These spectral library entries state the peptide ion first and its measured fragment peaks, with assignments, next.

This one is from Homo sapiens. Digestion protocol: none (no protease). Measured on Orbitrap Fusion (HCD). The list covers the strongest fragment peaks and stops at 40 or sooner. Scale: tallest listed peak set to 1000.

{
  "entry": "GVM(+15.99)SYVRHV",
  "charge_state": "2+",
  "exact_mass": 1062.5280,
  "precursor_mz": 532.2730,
  "ms2": [[84.0443, 70], [84.0806, 153], [86.0962, 123], [110.0711, 219, "imm H"], [118.0860, 265, "y1"], [129.1020, 1000, "a2"], [136.0754, 88, "imm Y"], [143.1177, 349], [157.0970, 329, "b2"], [166.0863, 61], [171.1126, 187], [173.4858, 114], [253.0674, 121], [255.1451, 209, "y2"], [304.1324, 121, "b3"], [333.0244, 134], [381.6884, 69], [411.2462, 207, "y3"], [422.2268, 222, "y7-CH4SO^2"], [445.2203, 63, "y7-H2O^2"], [454.2260, 375, "y7^2"], [487.7340, 72], [491.7194, 239], [492.2208, 459], [500.2716, 244, "precursor-CH4SO^2"], [506.2714, 86, "internal SYVR"], [510.3141, 294, "y4"], [523.2603, 76, "precursor-H2O^2"], [589.3076, 73], [673.3758, 266, "y5"], [730.3712, 155], [731.3740, 231], [744.3817, 64], [760.4081, 803, "y6"], [809.3951, 62, "b7"], [812.3258, 133], [843.4446, 367, "y7-CH4SO"], [846.3979, 103], [865.3503, 153], [907.4426, 236, "y7"]]
}
Match confidence: confident

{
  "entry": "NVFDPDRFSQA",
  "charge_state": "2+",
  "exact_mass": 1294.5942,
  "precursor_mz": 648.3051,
  "ms2": [[120.0807, 125, "imm F"], [127.0866, 67], [136.0757, 40], [141.1022, 103], [143.1178, 35], [169.0972, 141], [173.4852, 68], [186.1238, 770, "a2"], [200.1031, 36, "y2-H2O"], [214.1188, 358, "b2"], [218.1138, 42, "y2"], [242.1502, 45], [352.1619, 90], [361.1875, 103, "b3"], [369.1887, 47, "internal PDR"], [476.2145, 92, "b4"], [512.3200, 57], [541.7499, 76, "y9^2"], [582.8298, 33], [591.2878, 35, "y10^2"], [594.7762, 76, "b10-H2O^2"], [603.7816, 128, "b10^2"], [608.3163, 100, "y5"], [639.3002, 39, "precursor-H2O^2"], [639.7945, 84, "precursor-NH3^2"], [680.4109, 33], [696.4412, 47], [731.3470, 42, "internal PDRFSQ"], [749.3586, 67], [803.3691, 61, "y7-NH3"], [808.4692, 55], [820.3951, 1000, "y7"], [907.5360, 35], [935.4218, 284, "y8"], [991.4626, 38, "b8"], [1035.5876, 34], [1036.5908, 42], [1078.4949, 73, "b9"], [1082.4894, 759, "y9"], [1191.5396, 32]]
}
Match confidence: confident